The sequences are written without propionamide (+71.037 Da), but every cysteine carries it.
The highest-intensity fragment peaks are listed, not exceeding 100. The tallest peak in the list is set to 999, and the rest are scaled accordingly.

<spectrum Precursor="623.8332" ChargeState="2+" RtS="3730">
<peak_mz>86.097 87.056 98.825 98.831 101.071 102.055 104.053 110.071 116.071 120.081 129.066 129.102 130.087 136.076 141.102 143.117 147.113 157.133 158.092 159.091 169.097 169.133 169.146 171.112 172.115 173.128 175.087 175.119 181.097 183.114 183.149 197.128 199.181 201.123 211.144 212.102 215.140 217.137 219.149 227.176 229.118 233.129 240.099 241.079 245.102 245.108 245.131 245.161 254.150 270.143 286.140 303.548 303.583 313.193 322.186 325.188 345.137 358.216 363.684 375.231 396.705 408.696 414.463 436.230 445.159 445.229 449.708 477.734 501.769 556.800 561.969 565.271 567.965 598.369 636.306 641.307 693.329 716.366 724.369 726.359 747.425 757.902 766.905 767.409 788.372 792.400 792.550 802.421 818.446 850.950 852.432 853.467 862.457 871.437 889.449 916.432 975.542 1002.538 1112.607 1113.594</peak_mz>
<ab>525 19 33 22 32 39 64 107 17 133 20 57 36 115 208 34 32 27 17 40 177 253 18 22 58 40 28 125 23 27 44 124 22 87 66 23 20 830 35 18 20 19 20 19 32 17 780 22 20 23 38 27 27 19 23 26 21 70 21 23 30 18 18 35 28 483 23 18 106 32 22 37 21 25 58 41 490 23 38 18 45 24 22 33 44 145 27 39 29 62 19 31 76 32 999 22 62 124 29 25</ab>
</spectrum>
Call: MILPVGAENFR
Confidence: 99%
PTMs: none | Molecular formula: C56H91N15O15S | Monoisotopic mass: 1245.6540 Da | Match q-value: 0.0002 | Peptide ends: one end was not made by the enzyme | Order not fixed by the main ion series: M1-I2
Peak identities: 175.119 is y1, 322.186 is y2, 436.230 is y3, 565.271 is y4, 636.306 is y5, 693.329 is y6, 792.400 is y7, 396.705 is y7^2, 889.449 is y8, 445.229 is y8^2, 1002.538 is y9, 501.769 is y9^2, 245.131 is b2, 358.216 is b3, 158.092 is y1-NH3, 871.437 is y8-H2O, 217.137 is a2, 101.071 is internal-GA-CO, 129.066 is internal-GA, 169.133 is internal-PV-CO, 183.149 is internal-LP-CO, 197.128 is internal-PV, 199.181 is internal-IL-CO, 211.144 is internal-LP, 227.176 is internal-IL, 254.150 is internal-PVG, 325.188 is internal-PVGA, 86.097 is immonium L/I, 87.056 is immonium N, 102.055 is immonium E, 104.053 is immonium M, 120.081 is immonium F

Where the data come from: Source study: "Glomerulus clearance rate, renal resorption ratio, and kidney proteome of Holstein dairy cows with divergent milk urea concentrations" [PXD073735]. organism=Bos taurus. The digestion used trypsin. Acquired on Q Exactive HF.